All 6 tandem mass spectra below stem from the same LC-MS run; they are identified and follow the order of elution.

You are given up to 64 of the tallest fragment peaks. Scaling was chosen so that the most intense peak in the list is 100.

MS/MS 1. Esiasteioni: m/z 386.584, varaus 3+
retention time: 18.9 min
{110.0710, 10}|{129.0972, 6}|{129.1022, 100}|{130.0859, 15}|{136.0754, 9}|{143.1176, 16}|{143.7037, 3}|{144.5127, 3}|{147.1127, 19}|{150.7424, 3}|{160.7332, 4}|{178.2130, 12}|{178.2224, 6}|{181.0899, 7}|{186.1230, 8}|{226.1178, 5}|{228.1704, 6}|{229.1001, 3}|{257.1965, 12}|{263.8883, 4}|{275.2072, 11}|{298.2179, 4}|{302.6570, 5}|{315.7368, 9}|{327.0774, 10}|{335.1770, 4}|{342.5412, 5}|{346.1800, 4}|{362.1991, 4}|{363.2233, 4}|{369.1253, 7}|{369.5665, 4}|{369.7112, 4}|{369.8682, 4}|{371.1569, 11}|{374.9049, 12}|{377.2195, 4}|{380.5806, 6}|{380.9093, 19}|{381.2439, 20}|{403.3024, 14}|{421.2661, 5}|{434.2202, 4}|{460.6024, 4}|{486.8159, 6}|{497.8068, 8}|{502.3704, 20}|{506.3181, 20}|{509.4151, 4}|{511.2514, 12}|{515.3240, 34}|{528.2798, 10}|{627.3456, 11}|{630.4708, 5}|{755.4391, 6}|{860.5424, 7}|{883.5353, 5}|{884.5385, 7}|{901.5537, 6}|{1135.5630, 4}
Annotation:
mz,ion
129.10,y1-H2O
130.09,y1-NH3
147.11,y1
186.12,b2
257.20,y2-H2O
275.21,y2
315.74,y5²⁺
369.71,b7-NH3²⁺
380.58,p-H2O³⁺
380.91,p-NH3³⁺
381.24,p-NH3³⁺ 13C
403.30,y3
421.27,y7-H2O²⁺
486.82,y8²⁺
497.81,b9-NH3²⁺
502.37,y4
506.32,b9²⁺
511.25,b5-NH3
515.32,y9²⁺
528.28,b5
630.47,y5
755.44,b7
883.54,b8
Top hit: KGLNDKVKKK (99%)
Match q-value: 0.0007; Observed mass: 1156.730 Da

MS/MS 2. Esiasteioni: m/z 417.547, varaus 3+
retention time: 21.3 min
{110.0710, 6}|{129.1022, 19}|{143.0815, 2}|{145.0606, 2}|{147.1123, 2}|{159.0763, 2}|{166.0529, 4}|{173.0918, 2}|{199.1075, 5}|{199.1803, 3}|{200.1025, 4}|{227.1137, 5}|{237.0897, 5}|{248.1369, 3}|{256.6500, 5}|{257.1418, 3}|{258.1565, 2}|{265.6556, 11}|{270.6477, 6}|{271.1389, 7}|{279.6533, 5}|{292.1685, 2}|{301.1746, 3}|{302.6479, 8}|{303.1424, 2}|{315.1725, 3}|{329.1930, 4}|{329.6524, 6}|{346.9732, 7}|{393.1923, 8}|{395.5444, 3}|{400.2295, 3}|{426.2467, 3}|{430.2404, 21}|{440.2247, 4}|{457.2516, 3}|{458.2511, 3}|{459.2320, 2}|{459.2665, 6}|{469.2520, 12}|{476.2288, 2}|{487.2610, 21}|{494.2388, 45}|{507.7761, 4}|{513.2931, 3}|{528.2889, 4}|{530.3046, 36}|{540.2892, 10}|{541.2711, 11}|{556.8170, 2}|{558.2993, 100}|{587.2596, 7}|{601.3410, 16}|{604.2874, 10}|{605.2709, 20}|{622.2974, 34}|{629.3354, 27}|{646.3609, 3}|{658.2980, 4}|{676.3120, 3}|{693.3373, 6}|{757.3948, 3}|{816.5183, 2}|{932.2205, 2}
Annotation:
mz,ion
143.08,internal-AA
145.06,internal-GS
159.08,internal-SA
166.05,y1
173.09,y2-CH4SO
200.10,internal-AQ
227.11,b2-NH3
237.09,y2
258.16,internal-TR
270.65,b6-H2O²⁺
271.14,b6-NH3²⁺
279.65,b6²⁺
302.65,y5-H2O²⁺
303.14,y5-NH3²⁺
315.17,b7²⁺
329.19,y3-CH4SO
393.19,y3
400.23,b4
430.24,y4-CH4SO
457.25,internal-AQTR
459.27,a5
469.25,b5-H2O
476.23,y4-H2O
487.26,b5
494.24,y4
507.78,b10²⁺
530.30,a6
540.29,b6-H2O
541.27,b6-NH3
558.30,b6
601.34,a7
604.29,y5-H2O
605.27,y5-NH3
622.30,y5
629.34,b7
676.31,y6-NH3
693.34,y6
757.39,b8
Top hit: SRVGSAAQTRAM(ox) (99%)
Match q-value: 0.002; Observed mass: 1249.619 Da

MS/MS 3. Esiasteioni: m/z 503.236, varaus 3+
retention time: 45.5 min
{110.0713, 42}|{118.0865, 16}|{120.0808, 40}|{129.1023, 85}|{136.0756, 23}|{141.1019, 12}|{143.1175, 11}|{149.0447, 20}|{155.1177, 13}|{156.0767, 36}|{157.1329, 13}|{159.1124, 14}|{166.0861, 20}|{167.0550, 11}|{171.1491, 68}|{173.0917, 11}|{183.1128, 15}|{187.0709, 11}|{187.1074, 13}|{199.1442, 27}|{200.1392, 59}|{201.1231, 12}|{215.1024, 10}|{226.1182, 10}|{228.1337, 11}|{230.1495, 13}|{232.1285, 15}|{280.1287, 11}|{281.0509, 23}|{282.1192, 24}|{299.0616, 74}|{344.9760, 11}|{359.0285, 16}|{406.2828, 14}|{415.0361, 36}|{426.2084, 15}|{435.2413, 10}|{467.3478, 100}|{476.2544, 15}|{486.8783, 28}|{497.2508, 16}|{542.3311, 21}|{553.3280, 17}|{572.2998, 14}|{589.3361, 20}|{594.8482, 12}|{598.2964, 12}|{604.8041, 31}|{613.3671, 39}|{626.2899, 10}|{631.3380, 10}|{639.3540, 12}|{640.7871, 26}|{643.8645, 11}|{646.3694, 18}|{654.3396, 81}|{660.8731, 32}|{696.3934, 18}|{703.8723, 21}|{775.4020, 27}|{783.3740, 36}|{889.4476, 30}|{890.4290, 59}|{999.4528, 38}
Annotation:
mz,ion
110.07,imm. H
120.08,imm. F
156.08,y1
200.14,a2
228.13,b2
426.21,y4
497.25,y5
626.29,y6
640.79,y12²⁺
999.45,y9
Top hit: NLSGHPEFEAGNVH (90%)
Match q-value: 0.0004; Observed mass: 1506.686 Da

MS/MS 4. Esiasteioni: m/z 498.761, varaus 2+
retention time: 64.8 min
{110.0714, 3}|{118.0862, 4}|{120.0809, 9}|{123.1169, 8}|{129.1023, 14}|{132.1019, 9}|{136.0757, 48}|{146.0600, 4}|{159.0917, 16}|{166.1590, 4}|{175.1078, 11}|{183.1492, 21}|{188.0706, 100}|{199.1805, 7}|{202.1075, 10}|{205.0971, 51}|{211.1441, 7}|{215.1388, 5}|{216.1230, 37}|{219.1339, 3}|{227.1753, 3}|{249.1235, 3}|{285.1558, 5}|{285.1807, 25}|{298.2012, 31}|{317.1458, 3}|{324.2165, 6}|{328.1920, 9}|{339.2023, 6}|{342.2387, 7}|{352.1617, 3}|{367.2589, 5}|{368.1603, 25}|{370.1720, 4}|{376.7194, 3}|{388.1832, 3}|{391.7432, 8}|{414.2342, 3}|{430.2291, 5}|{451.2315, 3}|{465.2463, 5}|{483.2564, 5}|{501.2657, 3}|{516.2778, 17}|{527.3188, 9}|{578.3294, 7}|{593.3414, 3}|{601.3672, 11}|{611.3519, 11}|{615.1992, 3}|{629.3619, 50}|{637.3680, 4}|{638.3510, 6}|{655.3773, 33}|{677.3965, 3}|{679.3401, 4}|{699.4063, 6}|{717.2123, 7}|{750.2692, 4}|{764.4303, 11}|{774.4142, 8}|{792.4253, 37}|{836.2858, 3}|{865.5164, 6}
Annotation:
mz,ion
136.08,imm. Y
159.09,imm. W
205.10,y1
317.15,internal-AGST
368.16,y2
516.28,b6
601.37,a7
611.35,b7-H2O
629.36,b7
764.43,a8
774.41,b8-H2O
792.43,b8
Top hit: KAGSTALYW (90%)
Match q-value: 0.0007; Observed mass: 995.507 Da

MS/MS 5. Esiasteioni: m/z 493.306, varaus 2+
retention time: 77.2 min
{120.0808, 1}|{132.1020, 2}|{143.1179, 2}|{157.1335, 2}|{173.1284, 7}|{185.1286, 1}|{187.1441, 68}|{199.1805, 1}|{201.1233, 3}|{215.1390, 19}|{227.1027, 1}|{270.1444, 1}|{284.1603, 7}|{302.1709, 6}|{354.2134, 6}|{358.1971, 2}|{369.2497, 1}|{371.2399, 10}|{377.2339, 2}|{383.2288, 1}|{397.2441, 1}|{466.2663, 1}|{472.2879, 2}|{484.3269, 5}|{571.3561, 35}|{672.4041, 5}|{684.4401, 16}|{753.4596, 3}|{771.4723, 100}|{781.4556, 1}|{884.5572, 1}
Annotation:
mz,ion
173.13,internal-LS-CO
187.14,a2
201.12,internal-LS
215.14,b2
284.16,b3-H2O
302.17,b3
354.21,y3-NH3
371.24,y3
377.23,y7-H2O²⁺
397.24,b4-H2O
484.33,y4
571.36,y5
684.44,y6
753.46,y7-H2O
771.47,y7
884.56,y8
Top hit: TLSLSIPRV (99%)
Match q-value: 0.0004; Observed mass: 984.597 Da

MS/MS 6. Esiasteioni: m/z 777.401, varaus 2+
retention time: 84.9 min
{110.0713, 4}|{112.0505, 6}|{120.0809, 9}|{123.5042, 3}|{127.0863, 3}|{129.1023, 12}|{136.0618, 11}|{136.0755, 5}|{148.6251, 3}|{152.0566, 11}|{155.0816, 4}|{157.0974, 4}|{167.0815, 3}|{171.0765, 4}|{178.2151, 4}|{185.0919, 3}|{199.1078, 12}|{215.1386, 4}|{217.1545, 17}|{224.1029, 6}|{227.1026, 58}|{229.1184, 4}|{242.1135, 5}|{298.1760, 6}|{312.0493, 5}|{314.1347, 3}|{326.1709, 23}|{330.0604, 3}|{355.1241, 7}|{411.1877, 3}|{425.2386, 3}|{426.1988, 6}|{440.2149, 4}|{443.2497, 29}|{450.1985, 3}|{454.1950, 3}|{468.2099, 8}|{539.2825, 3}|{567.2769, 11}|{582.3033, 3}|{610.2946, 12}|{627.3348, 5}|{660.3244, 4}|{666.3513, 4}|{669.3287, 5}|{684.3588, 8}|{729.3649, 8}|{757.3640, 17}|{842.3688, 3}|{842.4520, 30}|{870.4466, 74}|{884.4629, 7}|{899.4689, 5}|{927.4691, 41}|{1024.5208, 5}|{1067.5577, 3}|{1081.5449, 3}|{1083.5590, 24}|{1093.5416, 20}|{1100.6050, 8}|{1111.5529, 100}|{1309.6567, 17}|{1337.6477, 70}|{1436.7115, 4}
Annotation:
mz,ion
120.08,imm. F
127.09,internal-GP-CO
129.10,internal-GV-CO
155.08,internal-GP
157.10,internal-GV
167.08,internal-PS-H2O
185.09,internal-PS
199.11,internal-PE-CO
217.15,y2
224.10,internal-GPS-H2O
227.10,internal-PE
229.12,internal-EV
242.11,internal-GPS
314.13,internal-SPE
326.17,internal-PEV
355.12,b4
411.19,internal-PSPE
425.24,y4-H2O
426.20,a5
443.25,y4
454.20,b5
582.30,a6
610.29,b6
627.33,y6
660.32,b13-H2O²⁺
666.35,y7-H2O
669.33,b13²⁺
684.36,y7
729.36,a7
757.36,b7
842.45,a8
870.45,b8
899.47,a9
927.47,b9
1024.52,b10
1083.56,a11
1093.54,b11-H2O
1100.61,y10
1111.55,b11
1309.66,a13
1337.65,b13
1436.71,b14
Top hit: (pyro)-QDAGVRFIGPSPEVV (99%)
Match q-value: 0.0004; Observed mass: 1552.787 Da

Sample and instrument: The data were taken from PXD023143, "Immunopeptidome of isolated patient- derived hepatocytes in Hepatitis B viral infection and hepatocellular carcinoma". Organism(s): Homo sapiens. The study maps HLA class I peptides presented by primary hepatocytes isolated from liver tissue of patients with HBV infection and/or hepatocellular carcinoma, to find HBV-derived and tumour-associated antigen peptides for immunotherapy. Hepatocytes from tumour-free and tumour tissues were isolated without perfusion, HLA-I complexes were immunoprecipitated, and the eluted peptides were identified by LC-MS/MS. Experimental condition: extract: HLA-I bound peptides (immunoprecipitation). The peptides went into the measurement without being digested by a protease. Instrument: Orbitrap Fusion Lumos, HCD.